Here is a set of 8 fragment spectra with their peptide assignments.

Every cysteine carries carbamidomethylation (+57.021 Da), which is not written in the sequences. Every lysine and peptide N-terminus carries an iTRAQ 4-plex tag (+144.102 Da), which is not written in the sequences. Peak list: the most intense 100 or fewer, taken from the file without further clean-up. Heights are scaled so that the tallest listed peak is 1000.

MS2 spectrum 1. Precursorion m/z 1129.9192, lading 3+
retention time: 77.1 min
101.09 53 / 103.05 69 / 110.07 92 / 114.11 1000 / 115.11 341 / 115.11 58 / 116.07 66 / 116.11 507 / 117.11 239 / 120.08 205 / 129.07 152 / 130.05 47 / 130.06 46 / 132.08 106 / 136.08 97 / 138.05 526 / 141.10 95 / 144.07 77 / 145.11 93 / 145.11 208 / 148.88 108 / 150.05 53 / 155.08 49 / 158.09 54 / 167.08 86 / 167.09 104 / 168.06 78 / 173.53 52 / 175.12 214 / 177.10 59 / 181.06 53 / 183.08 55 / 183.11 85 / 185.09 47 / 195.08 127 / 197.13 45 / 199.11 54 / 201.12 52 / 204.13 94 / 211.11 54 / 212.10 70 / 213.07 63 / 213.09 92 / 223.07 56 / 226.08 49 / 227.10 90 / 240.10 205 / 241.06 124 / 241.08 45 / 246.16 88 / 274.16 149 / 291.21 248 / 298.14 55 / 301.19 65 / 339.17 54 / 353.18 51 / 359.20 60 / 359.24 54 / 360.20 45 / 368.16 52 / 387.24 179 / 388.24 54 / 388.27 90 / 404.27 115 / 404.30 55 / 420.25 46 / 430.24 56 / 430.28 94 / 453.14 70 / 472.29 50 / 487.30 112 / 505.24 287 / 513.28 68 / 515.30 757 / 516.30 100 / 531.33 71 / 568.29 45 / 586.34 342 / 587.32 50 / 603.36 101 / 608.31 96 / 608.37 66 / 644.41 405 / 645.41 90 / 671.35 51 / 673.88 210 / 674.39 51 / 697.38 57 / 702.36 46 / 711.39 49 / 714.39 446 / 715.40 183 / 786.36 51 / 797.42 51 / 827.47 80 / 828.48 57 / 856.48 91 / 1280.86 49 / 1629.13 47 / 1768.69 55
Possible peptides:
- ELQAQLQEQQVQVEMDMSKPDLTAALR (prob. 99%)
Formula: C138[13C]6H243N39[15N]2O48S2 | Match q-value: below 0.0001
Fragment ions: 114.11 -> reporter ion; 515.30 -> b3; 116.11 -> reporter ion; 714.39 -> b5; 644.41 -> y6; 586.34 -> b4; 115.11 -> reporter ion; 117.11 -> reporter ion; 175.12 -> y1; 673.88 -> y11^2; 715.40 -> b5 iso1; 387.24 -> b2; 274.16 -> b1; 487.30 -> a3; 516.30 -> b3 iso1; 430.28 -> y4; 856.48 -> y8; 645.41 -> y6 iso1; 246.16 -> a1; 827.47 -> b6; 531.33 -> y5; 608.37 -> y10^2; 115.11 -> reporter ion; 697.38 -> b5-NH3; 828.48 -> b6 iso1; 388.24 -> b2 iso1; 158.09 -> y1-NH3; 359.24 -> y3; 674.39 -> y11^2 iso1

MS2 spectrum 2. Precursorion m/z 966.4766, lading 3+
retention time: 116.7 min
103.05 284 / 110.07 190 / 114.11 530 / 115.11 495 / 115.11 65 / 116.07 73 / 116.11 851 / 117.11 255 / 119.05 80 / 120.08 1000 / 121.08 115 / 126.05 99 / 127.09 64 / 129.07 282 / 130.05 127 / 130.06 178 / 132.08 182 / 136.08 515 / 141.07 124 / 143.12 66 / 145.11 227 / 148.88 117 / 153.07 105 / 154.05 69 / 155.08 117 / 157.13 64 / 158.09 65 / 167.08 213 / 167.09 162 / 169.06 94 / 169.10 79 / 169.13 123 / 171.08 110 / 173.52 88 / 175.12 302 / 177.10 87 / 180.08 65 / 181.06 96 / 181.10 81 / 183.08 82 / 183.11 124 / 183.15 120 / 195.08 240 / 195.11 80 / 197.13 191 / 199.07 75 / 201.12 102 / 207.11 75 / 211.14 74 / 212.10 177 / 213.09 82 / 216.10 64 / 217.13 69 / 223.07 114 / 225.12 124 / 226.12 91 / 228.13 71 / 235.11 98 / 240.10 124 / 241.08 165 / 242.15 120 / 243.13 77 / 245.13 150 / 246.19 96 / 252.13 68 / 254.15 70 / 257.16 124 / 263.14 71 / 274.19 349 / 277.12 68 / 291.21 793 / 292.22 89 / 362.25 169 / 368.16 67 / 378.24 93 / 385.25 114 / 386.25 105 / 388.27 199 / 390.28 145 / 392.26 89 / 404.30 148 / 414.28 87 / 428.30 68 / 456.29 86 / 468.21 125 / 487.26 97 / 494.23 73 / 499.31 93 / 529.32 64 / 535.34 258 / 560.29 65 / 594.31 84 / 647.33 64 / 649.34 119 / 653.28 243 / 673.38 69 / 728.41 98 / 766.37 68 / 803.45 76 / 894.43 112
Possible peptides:
- YCGQLQM[+15.9949]IQEQISNLEAQITDVR (prob. 90%)
Formula: C119[13C]3H201N34[15N]O42S2 | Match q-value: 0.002
Fragment ions: 116.11 -> reporter ion; 114.11 -> reporter ion; 136.08 -> Imm-Y; 115.11 -> reporter ion; 274.19 -> y2; 175.12 -> y1; 117.11 -> reporter ion; 653.28 -> b4; 145.11 -> whole tag; 468.21 -> b2; 257.16 -> y2-NH3; 894.43 -> b6; 195.11 -> y3^2; 766.37 -> b5; 158.09 -> y1-NH3; 115.11 -> reporter ion

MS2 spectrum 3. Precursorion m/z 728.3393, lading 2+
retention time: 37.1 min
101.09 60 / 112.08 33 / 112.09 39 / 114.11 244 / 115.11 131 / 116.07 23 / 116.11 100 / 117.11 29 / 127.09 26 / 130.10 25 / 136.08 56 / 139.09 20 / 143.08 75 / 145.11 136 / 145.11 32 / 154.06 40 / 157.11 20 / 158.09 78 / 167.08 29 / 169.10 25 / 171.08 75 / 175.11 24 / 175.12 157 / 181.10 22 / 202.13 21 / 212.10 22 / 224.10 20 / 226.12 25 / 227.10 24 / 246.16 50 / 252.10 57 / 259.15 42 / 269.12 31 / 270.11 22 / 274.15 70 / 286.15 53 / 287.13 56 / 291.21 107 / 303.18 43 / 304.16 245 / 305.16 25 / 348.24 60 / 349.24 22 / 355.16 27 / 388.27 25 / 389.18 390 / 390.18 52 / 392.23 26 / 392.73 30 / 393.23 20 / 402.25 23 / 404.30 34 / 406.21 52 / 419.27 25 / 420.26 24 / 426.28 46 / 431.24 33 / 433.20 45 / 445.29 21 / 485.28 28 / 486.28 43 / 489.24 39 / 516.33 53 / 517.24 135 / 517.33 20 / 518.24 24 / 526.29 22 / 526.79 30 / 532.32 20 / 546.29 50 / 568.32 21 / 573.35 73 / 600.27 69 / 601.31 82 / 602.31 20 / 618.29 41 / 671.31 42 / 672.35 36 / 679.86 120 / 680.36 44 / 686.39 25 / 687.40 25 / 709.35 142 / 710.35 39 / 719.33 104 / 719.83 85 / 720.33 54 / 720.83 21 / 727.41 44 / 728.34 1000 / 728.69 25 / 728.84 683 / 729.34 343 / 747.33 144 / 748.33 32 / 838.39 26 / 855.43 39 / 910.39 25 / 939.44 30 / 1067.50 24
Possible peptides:
- EDQTEYLEER (prob. 99%)
Formula: C58[13C]3H94N15[15N]O25 | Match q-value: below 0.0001
Fragment ions: 728.34 -> precursor^2; 728.84 -> precursor^2 iso1; 389.18 -> b2; 729.34 -> precursor^2 iso2; 304.16 -> y2; 114.11 -> reporter ion; 175.12 -> y1; 747.33 -> b5; 709.35 -> y5; 145.11 -> whole tag; 517.24 -> b3; 115.11 -> reporter ion; 719.33 -> precursor-H2O^2; 116.11 -> reporter ion; 158.09 -> y1-NH3; 274.15 -> b1; 600.27 -> b4-H2O; 287.13 -> y2-NH3; 136.08 -> Imm-Y; 286.15 -> y2-H2O; 390.18 -> b2 iso1; 546.29 -> y4; 246.16 -> a1; 433.20 -> y3; 618.29 -> b4; 112.09 -> Imm-R-NH3; 489.24 -> a3; 710.35 -> y5 iso1; 748.33 -> b5 iso1; 939.44 -> y7; 117.11 -> reporter ion; 838.39 -> y6; 305.16 -> y2 iso1; 910.39 -> b6; 1067.50 -> y8; 518.24 -> b3 iso1; 157.11 -> y1-H2O

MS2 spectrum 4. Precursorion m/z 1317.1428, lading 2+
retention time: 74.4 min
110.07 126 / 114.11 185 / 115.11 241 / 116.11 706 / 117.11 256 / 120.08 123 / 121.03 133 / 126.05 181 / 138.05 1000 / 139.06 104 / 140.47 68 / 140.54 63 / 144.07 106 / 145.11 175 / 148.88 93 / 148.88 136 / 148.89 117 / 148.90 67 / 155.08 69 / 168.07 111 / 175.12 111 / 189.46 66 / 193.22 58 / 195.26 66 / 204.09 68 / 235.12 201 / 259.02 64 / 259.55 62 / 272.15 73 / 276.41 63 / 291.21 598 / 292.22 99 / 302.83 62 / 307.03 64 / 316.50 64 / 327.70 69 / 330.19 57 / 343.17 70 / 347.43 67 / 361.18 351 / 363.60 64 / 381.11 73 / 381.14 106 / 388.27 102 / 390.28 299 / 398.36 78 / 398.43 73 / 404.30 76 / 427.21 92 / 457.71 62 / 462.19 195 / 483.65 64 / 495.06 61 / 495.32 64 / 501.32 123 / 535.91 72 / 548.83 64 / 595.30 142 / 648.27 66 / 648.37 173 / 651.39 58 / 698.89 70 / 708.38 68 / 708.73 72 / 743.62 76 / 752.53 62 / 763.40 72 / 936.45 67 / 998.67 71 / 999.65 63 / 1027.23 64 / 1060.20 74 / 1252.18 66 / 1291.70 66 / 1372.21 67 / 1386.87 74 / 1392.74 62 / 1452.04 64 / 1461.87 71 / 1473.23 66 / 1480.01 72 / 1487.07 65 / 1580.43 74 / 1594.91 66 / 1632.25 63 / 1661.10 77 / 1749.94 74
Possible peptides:
- TDPHLCDFLETHFLDEEVK (prob. 90%)
Formula: C112[13C]6H177N27[15N]2O37S | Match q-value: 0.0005
Fragment ions: 116.11 -> reporter ion; 291.21 -> y1; 361.18 -> b2; 390.28 -> y2; 117.11 -> reporter ion; 115.11 -> reporter ion; 114.11 -> reporter ion; 145.11 -> whole tag; 648.37 -> y4; 595.30 -> b4; 110.07 -> Imm-H; 120.08 -> Imm-F; 501.32 -> y3-H2O; 292.22 -> y1 iso1; 763.40 -> y5; 343.17 -> b2-H2O; 708.38 -> b5

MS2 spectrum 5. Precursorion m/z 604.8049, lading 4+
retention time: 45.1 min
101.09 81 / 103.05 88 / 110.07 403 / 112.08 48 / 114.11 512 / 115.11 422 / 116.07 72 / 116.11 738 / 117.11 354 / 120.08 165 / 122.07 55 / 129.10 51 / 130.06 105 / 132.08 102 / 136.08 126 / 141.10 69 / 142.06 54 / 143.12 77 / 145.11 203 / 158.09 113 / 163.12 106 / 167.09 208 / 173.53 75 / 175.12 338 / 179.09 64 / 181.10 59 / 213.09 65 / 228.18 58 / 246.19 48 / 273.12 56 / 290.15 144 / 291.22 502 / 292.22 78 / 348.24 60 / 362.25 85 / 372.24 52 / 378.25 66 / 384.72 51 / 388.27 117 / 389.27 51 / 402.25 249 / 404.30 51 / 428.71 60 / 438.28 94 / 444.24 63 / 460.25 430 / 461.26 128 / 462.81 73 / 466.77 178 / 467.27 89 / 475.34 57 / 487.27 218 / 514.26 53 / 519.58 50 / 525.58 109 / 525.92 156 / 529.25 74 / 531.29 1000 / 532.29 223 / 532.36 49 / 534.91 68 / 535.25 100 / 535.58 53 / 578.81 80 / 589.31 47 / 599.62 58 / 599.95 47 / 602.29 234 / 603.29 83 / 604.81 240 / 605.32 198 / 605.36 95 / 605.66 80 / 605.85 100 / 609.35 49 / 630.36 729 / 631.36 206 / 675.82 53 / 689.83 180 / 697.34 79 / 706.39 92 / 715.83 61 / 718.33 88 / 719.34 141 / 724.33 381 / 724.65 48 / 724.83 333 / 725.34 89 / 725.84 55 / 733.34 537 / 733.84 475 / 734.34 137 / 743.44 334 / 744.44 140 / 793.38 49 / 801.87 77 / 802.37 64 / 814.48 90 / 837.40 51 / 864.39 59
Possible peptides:
- NIDDGTSDRPYSHALVAGIDR (prob. 99%)
Formula: C99[13C]3H162N31[15N]O36 | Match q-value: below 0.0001
Fragment ions: 531.29 -> y5; 116.11 -> reporter ion; 630.36 -> y6; 733.34 -> b12^2; 114.11 -> reporter ion; 733.84 -> b12^2 iso1; 460.25 -> y4; 115.11 -> reporter ion; 110.07 -> Imm-H; 724.33 -> b12-H2O^2; 117.11 -> reporter ion; 175.12 -> y1; 743.44 -> y7; 724.83 -> b12-H2O^2 iso1; 602.29 -> b4; 532.29 -> y5 iso1; 487.27 -> b3; 631.36 -> y6 iso1; 145.11 -> whole tag; 689.83 -> b11^2; 290.15 -> y2; 744.44 -> y7 iso1; 734.34 -> b12^2 iso2; 461.26 -> y4 iso1; 136.08 -> Imm-Y; 158.09 -> y1-NH3; 535.25 -> b13^3 iso1; 814.48 -> y8; 725.34 -> b12-H2O^2 iso2; 603.29 -> b4 iso1; 801.87 -> b13^2; 534.91 -> b13^3; 802.37 -> b13^2 iso1; 273.12 -> y2-NH3; 725.84 -> b12-H2O^2 iso3; 514.26 -> y5-NH3; 535.58 -> b13^3 iso2; 372.24 -> b2

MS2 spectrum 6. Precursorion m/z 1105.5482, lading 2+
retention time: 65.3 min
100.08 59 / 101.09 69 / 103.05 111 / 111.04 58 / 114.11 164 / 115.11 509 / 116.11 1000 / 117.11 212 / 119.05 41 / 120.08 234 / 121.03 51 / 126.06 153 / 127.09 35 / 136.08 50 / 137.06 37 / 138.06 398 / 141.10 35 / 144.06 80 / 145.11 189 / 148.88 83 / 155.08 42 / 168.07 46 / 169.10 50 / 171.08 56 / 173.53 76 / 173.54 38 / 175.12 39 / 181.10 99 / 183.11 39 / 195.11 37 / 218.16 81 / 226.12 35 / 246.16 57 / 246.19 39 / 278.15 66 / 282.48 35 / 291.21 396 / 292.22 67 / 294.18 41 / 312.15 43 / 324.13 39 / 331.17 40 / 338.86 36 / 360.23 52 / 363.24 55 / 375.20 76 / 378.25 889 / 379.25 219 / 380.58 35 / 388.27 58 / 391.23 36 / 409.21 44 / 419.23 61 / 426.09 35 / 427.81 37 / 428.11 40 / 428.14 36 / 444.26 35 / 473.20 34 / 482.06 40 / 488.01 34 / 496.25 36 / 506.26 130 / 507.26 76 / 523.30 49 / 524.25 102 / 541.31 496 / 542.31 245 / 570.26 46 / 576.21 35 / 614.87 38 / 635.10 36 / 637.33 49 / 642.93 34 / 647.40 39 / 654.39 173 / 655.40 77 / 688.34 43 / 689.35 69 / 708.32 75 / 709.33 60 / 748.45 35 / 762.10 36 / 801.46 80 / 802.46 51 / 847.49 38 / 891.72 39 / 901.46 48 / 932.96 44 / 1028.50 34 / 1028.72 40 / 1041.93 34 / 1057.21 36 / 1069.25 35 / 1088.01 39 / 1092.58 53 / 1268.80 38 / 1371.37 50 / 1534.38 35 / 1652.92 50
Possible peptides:
- TTPPM[+15.9949]LDSDGSFFLYSK (prob. 99%)
Formula: C95[13C]6H152N20[15N]2O31S | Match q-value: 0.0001
Fragment ions: 116.11 -> reporter ion; 378.25 -> y2; 115.11 -> reporter ion; 541.31 -> b4; 291.21 -> y1; 542.31 -> b4 iso1; 120.08 -> Imm-F; 379.25 -> y2 iso1; 117.11 -> reporter ion; 145.11 -> whole tag; 654.39 -> y4; 114.11 -> reporter ion; 218.16 -> a1; 801.46 -> y5; 655.40 -> y4 iso1; 292.22 -> y1 iso1; 246.16 -> b1; 1092.58 -> y8; 360.23 -> y2-H2O; 802.46 -> y5 iso1; 136.08 -> Imm-Y; 523.30 -> b4-H2O; 570.26 -> int. PPM[+15.9949]LD; 688.34 -> b5; 444.26 -> b3; 473.20 -> int. PM[+15.9949]LD

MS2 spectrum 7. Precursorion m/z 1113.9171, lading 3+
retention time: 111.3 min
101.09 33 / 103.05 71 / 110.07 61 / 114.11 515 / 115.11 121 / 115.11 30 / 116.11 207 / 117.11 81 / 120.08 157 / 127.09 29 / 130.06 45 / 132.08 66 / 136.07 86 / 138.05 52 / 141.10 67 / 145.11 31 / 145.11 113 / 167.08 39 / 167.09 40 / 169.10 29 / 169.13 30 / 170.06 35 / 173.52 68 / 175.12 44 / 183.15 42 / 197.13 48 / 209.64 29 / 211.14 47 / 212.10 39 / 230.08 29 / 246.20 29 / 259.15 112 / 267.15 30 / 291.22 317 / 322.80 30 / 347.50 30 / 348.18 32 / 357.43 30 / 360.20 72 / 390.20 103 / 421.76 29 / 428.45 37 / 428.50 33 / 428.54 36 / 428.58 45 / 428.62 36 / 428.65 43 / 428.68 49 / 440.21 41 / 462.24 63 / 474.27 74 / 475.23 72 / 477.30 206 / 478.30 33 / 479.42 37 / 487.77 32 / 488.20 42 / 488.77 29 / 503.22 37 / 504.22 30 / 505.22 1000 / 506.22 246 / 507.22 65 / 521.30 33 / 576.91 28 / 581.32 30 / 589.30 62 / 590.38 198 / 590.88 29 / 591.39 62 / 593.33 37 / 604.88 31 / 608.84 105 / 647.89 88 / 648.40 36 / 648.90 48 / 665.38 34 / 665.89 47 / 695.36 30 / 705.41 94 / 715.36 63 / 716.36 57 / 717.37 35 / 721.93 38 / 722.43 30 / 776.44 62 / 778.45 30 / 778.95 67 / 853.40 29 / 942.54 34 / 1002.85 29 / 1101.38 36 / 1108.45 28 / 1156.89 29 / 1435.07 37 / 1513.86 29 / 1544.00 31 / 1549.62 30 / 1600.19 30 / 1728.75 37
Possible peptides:
- NMDPLNDNVTSLLNASSDKFVADLWK (prob. 90%)
Formula: C139[13C]9H235N36[15N]3O46S | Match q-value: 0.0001
Fragment ions: 505.22 -> b3; 114.11 -> reporter ion; 291.22 -> y1; 506.22 -> b3 iso1; 116.11 -> reporter ion; 477.30 -> y2; 590.38 -> y3; 120.08 -> Imm-F; 115.11 -> reporter ion; 259.15 -> b1; 390.20 -> b2; 705.41 -> y4; 647.89 -> y8^2; 117.11 -> reporter ion; 507.22 -> b3 iso2; 715.36 -> b5; 776.44 -> y5; 591.39 -> y3 iso1; 716.36 -> b5 iso1; 648.90 -> y8^2 iso2; 211.14 -> int. PL; 488.20 -> b3-NH3; 183.15 -> int. PL-CO; 648.40 -> y8^2 iso1; 717.37 -> b5 iso2; 478.30 -> y2 iso1; 115.11 -> reporter ion

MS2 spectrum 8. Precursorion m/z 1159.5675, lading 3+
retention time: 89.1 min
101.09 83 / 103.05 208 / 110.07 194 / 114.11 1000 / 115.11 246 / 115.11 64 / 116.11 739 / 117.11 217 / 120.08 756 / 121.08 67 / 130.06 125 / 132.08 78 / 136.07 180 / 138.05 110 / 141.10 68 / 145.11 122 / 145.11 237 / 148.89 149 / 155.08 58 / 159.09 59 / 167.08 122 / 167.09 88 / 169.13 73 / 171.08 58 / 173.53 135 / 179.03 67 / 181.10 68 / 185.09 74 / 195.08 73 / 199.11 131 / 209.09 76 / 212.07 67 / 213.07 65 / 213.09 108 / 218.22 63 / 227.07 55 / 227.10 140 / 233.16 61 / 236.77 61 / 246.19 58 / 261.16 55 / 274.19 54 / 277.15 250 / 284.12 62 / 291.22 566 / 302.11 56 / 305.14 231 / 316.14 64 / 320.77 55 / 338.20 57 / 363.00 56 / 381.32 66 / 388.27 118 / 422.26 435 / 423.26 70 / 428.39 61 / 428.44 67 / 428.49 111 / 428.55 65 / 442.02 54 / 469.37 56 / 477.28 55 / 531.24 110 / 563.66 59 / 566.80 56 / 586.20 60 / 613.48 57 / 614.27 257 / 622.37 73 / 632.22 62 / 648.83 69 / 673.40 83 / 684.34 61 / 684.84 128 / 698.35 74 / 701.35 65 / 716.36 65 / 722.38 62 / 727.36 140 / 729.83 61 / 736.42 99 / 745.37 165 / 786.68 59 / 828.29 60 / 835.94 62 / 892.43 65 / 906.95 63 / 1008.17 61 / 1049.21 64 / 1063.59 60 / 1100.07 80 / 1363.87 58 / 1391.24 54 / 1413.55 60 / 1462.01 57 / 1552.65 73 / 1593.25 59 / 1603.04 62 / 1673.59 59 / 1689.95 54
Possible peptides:
- CPETLFQPSFIGMESAGIHETTYNSIMK (prob. 90%)
Formula: C148[13C]6H238N36[15N]2O47S3 | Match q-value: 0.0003
Fragment ions: 114.11 -> reporter ion; 120.08 -> Imm-F; 116.11 -> reporter ion; 291.22 -> y1; 422.26 -> y2; 614.27 -> b4-H2O; 277.15 -> a1; 115.11 -> reporter ion; 305.14 -> b1; 117.11 -> reporter ion; 110.07 -> Imm-H; 136.07 -> Imm-Y; 745.37 -> b5; 727.36 -> b5-H2O; 531.24 -> b3; 736.42 -> y5; 622.37 -> y4; 423.26 -> y2 iso1; 121.08 -> Imm-F iso1; 716.36 -> int. PETLFQ; 892.43 -> b6; 115.11 -> reporter ion; 684.34 -> y10^2; 274.19 -> y1-NH3

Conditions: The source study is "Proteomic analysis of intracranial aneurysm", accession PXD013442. The sample under study is from Homo sapiens. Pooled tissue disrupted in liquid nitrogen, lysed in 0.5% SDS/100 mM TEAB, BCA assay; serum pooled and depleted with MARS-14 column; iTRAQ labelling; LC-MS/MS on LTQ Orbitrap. Conditions of this sample: material: brain vessel tissue; groups in itraq mix: control and three intracranial aneurysm subgroups (pooled). Protein cleavage by trypsin. Fragment spectra were generated by HCD and measured on LTQ Orbitrap.